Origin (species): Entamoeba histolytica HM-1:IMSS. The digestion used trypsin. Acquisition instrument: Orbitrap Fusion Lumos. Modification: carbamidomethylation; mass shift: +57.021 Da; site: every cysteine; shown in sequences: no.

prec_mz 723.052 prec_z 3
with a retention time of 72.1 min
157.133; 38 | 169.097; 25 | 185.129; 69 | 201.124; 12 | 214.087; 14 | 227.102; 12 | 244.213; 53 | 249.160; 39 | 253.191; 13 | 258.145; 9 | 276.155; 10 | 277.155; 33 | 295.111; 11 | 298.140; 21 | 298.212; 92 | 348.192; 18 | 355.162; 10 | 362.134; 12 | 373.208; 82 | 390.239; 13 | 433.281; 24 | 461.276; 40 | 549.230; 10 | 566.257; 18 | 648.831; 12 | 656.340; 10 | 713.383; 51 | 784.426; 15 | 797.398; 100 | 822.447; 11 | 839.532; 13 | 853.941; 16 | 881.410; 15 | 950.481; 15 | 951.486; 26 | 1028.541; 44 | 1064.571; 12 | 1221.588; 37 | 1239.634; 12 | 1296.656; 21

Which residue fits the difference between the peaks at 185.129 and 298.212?
gap=113.083; residue=leucine or isoleucine (L/I); residue mass=113.084

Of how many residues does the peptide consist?
Its length is 20 residues.

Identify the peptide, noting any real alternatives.
1. ALLYIPAEGPNPFAPKDPEK (prob. 99%)

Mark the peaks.
157.133 (a2); 169.097 (internal PA); 185.129 (b2); 227.102 (internal PE); 249.160 (internal LY-28); 258.145 (y2-18); 276.155 (y2); 277.155 (internal LY); 298.140 (internal PAE); 298.212 (b3); 348.192 (y6-18^2); 355.162 (internal PAEG); 373.208 (y3); 390.239 (internal LLY); 433.281 (a4); 461.276 (b4); 566.257 (internal PAEGPN); 648.831 (y12^2); 656.340 (internal PFAPKD); 713.383 (y6); 784.426 (y7); 797.398 (y15^2); 853.941 (y16^2); 1028.541 (y9); 1239.634 (y11); 1296.656 (y12)

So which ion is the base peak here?
m/z: 797.398 | Ion: y15^2 | Description: the last 15 residues (PAEGPNPFAPKDPEK), charge 2+

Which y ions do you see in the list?
y2, y3, y6, y7, y9, y11, y12, y15 and y16.